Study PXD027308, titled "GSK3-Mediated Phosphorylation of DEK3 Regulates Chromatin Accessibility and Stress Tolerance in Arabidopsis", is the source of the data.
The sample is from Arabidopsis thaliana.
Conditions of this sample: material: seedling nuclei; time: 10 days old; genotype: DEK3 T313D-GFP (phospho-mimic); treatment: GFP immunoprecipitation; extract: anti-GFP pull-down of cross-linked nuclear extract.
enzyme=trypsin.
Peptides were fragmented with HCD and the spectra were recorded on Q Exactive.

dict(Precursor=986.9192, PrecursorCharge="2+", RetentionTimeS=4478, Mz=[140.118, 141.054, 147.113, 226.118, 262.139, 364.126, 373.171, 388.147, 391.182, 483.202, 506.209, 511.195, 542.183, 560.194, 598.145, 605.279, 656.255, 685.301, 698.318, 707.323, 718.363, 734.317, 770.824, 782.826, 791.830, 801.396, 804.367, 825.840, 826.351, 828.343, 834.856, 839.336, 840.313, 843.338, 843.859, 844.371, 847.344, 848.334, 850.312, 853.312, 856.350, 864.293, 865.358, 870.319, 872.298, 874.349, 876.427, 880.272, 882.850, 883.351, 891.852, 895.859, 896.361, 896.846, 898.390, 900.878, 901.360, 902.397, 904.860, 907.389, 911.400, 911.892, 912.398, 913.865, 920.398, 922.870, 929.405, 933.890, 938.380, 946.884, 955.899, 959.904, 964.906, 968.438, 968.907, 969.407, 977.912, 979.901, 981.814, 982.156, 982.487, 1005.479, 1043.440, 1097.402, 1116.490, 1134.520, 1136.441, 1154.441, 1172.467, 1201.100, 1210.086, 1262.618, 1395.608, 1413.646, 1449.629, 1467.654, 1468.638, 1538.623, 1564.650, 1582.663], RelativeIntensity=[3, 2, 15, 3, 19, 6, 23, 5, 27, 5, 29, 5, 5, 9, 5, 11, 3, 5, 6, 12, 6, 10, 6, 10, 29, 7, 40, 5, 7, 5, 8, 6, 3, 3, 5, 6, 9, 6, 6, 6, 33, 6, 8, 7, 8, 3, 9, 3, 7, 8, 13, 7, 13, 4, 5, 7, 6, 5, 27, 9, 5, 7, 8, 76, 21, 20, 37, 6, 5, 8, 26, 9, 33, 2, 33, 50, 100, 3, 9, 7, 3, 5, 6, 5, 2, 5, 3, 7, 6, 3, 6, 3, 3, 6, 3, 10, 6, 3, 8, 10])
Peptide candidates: unassigned
Measured neutral mass: 1971.824 Da